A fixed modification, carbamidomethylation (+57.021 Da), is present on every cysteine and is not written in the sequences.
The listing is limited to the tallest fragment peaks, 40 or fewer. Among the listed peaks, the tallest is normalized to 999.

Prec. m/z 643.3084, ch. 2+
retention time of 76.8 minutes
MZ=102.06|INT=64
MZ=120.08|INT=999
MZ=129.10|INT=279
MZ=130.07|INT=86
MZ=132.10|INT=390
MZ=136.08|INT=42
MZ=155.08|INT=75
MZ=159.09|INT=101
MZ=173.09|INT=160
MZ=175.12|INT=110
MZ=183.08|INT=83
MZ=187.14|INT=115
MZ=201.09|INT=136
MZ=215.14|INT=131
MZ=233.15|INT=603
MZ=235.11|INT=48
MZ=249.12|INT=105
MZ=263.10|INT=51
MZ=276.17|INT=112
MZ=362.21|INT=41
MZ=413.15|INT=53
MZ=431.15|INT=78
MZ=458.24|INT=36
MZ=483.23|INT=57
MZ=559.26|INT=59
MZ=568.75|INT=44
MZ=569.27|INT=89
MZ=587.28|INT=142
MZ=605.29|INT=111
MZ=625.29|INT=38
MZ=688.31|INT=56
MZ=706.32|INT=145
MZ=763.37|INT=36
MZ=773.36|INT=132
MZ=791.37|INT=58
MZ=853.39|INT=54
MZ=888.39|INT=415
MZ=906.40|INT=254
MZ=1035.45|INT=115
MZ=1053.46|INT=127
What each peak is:
120.08	imm F
233.15	y2
888.39	b7-H2O
132.10	y1
906.40	b7
173.09	a2
587.28	b5-H2O
201.09	b2
773.36	b6-H2O
215.14	y2-H2O
1053.46	b8
1035.45	b8-H2O
276.17	internal FK
605.29	b5
249.12	internal FT
159.09	imm W
183.08	b2-H2O
431.15	internal EWD
102.06	a1
791.37	b6
413.15	internal EWD-H2O
263.10	internal DF
235.11	internal DF-CO
568.75	b9-H2O^2
362.21	y3-H2O
458.24	b4-H2O
What it could be:
* EAFKEWDFTL | almost certain, 99%
Calculated mass: 1284.6027 Da | Error: -0.3 ppm | Bonds covered: 6 of 9 | From protein: CwfJ domain-containing protein (SMACR_05975, A0A8S8ZQS8) | Location: 548-557 | Protein's organism: Sordaria macrospora | Order taken from the database: E1-A2, F3-E5

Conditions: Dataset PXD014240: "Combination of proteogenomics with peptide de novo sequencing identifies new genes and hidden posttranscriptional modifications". The material is from Sordaria macrospora. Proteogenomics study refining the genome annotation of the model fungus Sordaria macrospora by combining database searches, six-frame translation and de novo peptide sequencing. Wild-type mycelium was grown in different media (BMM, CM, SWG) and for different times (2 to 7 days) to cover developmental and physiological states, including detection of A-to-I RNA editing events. Sample conditions: strain: R19027 (wild type); genotype: wild type; genome: PRJNA391581; material: mycelium; time: 7 days; medium: BMM liquid medium; method: trypsin digestion, pH 8. Peptides were generated by digestion with trypsin.